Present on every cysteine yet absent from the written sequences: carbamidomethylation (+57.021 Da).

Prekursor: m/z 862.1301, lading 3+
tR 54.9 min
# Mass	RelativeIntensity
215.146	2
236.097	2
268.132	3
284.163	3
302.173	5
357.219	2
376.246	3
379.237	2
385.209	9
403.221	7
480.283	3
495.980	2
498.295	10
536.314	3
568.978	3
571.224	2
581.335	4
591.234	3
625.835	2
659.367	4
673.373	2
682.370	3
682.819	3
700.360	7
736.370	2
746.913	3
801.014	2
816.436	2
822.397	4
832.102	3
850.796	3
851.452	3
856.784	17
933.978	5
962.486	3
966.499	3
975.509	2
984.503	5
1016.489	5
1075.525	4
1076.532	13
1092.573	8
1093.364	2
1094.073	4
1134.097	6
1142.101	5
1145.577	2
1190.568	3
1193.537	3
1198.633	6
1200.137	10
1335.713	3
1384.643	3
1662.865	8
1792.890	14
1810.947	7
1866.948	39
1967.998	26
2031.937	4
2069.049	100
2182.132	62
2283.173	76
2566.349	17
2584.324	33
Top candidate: TSLTLTTGFTNLFLGKDDLGNDIK, probability 0.90
PTMs: none | Chemical formula: C115H186N28O39 | Monoisotopic mass: 2583.3432 Da | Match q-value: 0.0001
What each peak is:
284.163  b3-H2O
302.173  b3
385.209  b4-H2O
403.221  b4
498.295  b5-H2O
659.367  y6
933.978  y17++
984.503  y18++
1142.101  y21++
1198.633  y22++
1662.865  y15
1792.890  y16-NH3
1810.947  b17
1866.948  y17
1967.998  y18
2069.049  y19
2182.132  y20
2283.173  y21
2584.324  precursor

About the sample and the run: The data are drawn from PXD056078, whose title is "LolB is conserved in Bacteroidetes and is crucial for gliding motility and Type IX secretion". Species sampled: Flavobacterium johnsoniae. Enzyme used for proteolysis: trypsin. MS used: timsTOF Pro.